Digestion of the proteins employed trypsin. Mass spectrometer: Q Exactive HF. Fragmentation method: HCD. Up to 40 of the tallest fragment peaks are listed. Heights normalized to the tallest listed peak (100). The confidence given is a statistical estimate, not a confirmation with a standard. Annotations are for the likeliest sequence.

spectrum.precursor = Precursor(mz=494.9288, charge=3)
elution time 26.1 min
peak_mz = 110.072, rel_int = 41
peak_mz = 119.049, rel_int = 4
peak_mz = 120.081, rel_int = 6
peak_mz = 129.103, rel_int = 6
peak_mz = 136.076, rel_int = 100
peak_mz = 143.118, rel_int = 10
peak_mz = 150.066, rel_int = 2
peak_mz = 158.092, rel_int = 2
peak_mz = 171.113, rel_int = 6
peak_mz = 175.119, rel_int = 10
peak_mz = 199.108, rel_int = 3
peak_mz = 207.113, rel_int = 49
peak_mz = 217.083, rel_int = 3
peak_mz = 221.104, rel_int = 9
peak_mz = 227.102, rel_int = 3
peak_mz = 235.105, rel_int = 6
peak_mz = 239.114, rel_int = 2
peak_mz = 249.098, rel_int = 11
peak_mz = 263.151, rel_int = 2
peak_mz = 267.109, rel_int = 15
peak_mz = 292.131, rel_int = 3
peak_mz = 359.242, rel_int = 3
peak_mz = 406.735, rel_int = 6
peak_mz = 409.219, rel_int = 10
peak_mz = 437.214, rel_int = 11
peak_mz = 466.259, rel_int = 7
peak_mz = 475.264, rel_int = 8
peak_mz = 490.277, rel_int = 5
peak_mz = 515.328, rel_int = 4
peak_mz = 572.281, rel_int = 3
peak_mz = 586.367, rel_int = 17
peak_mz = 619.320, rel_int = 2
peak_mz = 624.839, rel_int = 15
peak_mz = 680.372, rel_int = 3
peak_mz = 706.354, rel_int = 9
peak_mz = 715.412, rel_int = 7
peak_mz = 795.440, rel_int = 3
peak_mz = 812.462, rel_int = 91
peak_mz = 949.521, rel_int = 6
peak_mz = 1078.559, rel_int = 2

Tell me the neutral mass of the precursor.
Result 1481.765 Da; calc: (m/z − 1.00728) × 3.

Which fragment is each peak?
110.072 = imm. H; 136.076 = imm. Y; 143.118 = internal GI-CO; 158.092 = y1-NH3; 171.113 = internal GI; 175.119 = y1; 199.108 = internal PE-CO; 207.113 = a2; 227.102 = internal PE; 235.105 = b2; 239.114 = internal EH-CO; 249.098 = internal EH-H2O; 267.109 = internal EH; 292.131 = b3; 359.242 = y3; 406.735 = y8(2+); 437.214 = internal GIEH; 466.259 = y9-H2O(2+); 475.264 = y9(2+); 515.328 = y5; 586.367 = y6; 624.839 = y12(2+); 715.412 = y7; 795.440 = y8-NH3; 812.462 = y8; 949.521 = y9; 1078.559 = y10

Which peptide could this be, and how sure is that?
AYGIEHPEAGVALR
Chance of being right: 0.99
Runners-up: none close

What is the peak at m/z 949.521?
mz=949.521; ion=y9; description=the last 9 residues (HPEAGVALR), charge 1+

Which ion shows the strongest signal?
m/z 136.076 represents imm. Y, namely the immonium ion of tyrosine.